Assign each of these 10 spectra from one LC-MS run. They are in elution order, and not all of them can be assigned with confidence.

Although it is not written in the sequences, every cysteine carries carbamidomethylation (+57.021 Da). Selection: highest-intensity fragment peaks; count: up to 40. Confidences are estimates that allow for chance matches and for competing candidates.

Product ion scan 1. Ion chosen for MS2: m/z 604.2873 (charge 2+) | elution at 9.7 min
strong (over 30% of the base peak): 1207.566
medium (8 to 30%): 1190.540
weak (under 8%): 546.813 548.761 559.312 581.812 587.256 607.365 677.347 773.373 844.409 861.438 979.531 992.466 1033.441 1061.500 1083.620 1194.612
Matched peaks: 861.438 y7, 992.466 y8, 1033.441 b9, 773.373 y6-NH3, 844.409 y7-NH3, 1207.566 p
Leading candidate: NTMAACDLRR
Est. probability: 90%
Calculated mass: 1206.5598 Da; Bonds covered: 3 of 9; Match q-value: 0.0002; Protein's organism: Homo sapiens; Measured neutral mass: 1206.560 Da

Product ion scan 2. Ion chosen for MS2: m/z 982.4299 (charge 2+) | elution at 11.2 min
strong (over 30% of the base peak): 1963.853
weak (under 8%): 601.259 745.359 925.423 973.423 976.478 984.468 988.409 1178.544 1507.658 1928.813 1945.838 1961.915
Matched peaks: 745.359 y8, 1507.658 y16, 601.259 b7, 988.409 b10, 973.423 p-H2O++, 1963.853 p
Leading candidate: NPSSAGSWNSGSSGPGSTGNR
Est. probability: 90%
Calculated mass: 1962.8416 Da; Bonds covered: 4 of 20; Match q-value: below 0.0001; Protein's organism: Homo sapiens; Measured neutral mass: 1962.845 Da

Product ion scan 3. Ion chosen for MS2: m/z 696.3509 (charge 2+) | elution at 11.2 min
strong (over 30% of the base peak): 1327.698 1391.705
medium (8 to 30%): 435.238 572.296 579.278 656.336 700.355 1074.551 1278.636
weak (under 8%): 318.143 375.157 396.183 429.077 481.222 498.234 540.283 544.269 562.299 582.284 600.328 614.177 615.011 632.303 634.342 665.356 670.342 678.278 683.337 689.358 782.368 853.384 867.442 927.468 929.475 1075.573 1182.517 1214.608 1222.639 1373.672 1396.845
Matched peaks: 435.238 y3, 572.296 y4, 700.355 y5, 1074.551 y8, 1214.608 y10-CH4SO
Leading candidate: LGM[Oxidation]FNIQHCKK
Est. probability: 99%
Calculated mass: 1390.6850 Da; Bonds covered: 4 of 10; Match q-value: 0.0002; Protein's organism: Homo sapiens; Measured neutral mass: 1390.687 Da

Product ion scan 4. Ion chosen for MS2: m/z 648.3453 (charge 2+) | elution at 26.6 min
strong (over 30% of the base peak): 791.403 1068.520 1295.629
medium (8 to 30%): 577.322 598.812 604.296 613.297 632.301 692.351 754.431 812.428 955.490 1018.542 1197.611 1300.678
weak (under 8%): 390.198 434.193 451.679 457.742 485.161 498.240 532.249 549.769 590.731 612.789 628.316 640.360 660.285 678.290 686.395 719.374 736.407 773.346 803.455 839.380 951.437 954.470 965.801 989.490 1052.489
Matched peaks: 577.322 y4, 692.351 y5, 791.403 y6, 954.470 y7, 1068.520 y8, 598.812 y9++, 719.374 b6, 1018.542 b8
Leading candidate: VKNYVDWIMK
Est. probability: 99%
Calculated mass: 1294.6744 Da; Bonds covered: 7 of 9; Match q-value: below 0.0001; Protein's organism: Homo sapiens; Measured neutral mass: 1294.676 Da

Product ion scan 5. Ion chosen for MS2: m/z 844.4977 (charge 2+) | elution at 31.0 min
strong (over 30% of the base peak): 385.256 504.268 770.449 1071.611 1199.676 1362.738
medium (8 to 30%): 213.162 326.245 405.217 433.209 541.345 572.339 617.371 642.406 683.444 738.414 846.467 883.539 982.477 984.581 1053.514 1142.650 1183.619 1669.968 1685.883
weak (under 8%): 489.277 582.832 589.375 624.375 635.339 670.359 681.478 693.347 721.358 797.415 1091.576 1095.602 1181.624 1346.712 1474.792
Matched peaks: 405.217 y3, 504.268 y4, 1071.611 y9, 1199.676 y10, 738.414 y12++, 213.162 b2, 642.406 b11++
Leading candidate: VLYLKNLSPRVTER
Est. probability: 90%
Calculated mass: 1686.9781 Da; Bonds covered: 5 of 13; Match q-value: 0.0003; Protein's organism: Homo sapiens; Measured neutral mass: 1686.981 Da

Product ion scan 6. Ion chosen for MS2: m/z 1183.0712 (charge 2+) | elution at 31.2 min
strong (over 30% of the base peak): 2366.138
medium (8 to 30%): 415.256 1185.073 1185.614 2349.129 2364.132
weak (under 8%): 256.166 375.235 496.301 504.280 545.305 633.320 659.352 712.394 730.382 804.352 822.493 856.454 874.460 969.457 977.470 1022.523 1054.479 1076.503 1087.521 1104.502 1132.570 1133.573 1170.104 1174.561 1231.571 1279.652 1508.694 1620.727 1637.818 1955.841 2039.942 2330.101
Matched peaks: 375.235 y3, 504.280 y4, 633.320 y5, 874.460 y7, 1279.652 y11, 256.166 b3, 545.305 b6, 659.352 b7, 730.382 b8, 856.454 y7-H2O, 1174.561 p-NH3++
Leading candidate: AALAAFNAQNNGSNFQLEEISR
Est. probability: 90%
Calculated mass: 2364.1458 Da; Bonds covered: 9 of 21; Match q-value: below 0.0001; Protein's organism: Homo sapiens; Measured neutral mass: 2364.128 Da

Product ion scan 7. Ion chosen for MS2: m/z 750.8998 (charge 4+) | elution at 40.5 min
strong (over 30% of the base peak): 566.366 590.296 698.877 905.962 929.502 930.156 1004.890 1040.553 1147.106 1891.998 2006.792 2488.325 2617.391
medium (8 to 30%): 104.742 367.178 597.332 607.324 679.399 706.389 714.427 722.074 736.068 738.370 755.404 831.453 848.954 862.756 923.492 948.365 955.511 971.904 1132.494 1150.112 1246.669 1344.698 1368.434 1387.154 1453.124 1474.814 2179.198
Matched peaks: 698.877 y12++, 755.404 y13++, 905.962 y15++, 955.511 y16++, 1040.553 y18++, 2179.198 y19, 1147.106 y20++, 2617.391 y23, 1344.698 y24++, 1891.998 y16-H2O, 607.324 int PAQPVN
Leading candidate: SQPAQPVNVGLVDWITLAHDHYTIAVR
Est. probability: 90%
Calculated mass: 2999.5617 Da; Bonds covered: 9 of 26; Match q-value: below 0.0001; Protein's organism: Homo sapiens; Measured neutral mass: 2999.570 Da

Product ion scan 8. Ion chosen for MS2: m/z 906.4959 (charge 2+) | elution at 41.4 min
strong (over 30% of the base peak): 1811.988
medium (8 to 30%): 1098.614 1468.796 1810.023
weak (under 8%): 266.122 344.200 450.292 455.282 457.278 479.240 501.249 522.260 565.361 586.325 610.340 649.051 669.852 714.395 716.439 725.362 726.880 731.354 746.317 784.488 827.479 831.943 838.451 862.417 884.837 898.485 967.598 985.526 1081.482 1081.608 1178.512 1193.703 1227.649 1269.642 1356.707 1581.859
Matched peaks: 610.340 y5, 725.362 y6, 838.451 y7, 985.526 y8, 1098.614 y9, 1468.796 y12, 1581.859 y13, 344.200 b3, 457.278 b4, 586.325 b5, 714.395 b6, 827.479 b7, 669.852 y11-NH3++, 1811.988 p, 455.282 int VLLE
Leading candidate: MVLLEQLFLDHNALR
Est. probability: 99%
Calculated mass: 1810.9764 Da; Bonds covered: 9 of 14; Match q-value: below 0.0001; Protein's organism: Homo sapiens; Measured neutral mass: 1810.977 Da

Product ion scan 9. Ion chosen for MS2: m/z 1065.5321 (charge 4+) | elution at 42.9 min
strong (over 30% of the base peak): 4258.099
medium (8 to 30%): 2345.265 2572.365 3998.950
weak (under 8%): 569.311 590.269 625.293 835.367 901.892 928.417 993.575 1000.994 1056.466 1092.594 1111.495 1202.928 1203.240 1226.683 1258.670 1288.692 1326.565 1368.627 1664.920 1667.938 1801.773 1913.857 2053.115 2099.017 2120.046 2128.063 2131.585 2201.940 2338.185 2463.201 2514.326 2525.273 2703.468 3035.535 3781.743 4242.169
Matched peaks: 569.311 y10++, 2053.115 y18, 2345.265 y20, 2572.365 y23, 3035.535 y28, 1202.928 y33+++, 3998.950 y36, 1111.495 b9, 1801.773 b17, 835.367 b15-H2O++
Leading candidate: FINDYGTHYITSGSMGGIYEYILVIDKAKM[Oxidation]ESLGITSR
Est. probability: 60%
Close rivals: another sequence or form [40%]
Measured neutral mass: 4258.099 Da

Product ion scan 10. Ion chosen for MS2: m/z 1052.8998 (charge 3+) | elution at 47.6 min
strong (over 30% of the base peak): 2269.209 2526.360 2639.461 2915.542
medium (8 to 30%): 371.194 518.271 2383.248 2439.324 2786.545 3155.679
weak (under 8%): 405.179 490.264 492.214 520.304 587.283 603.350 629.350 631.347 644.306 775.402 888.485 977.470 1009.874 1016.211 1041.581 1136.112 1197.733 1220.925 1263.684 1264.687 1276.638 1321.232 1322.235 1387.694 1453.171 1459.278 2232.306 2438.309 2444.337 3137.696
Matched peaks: 977.470 y7, 2269.209 y19, 2439.324 y21, 2526.360 y22, 1263.684 y22++, 2639.461 y23, 2915.542 y25, 371.194 b3, 631.347 b5, 775.402 b7, 888.485 b8, 603.350 a5, 405.179 int QEF
Leading candidate: IQEFLSGLPEDTVLLLLNAIHFQGFWR
Est. probability: 90%
Calculated mass: 3155.6808 Da; Bonds covered: 8 of 26; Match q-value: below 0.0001; Protein's organism: Homo sapiens; Measured neutral mass: 3155.678 Da

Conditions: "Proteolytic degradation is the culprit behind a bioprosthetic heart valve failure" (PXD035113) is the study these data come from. The sample originates from Homo sapiens. Leaflet tissue homogenised in T-PER with protease inhibitors, acetone precipitation, urea, DTT/iodoacetamide, trypsin digestion, C18 ZipTip desalting; nanoUHPLC C18 (Bruker Fifteen column), timsTOF Pro DDA-PASEF, positive mode. Enzymatic digestion was performed using trypsin.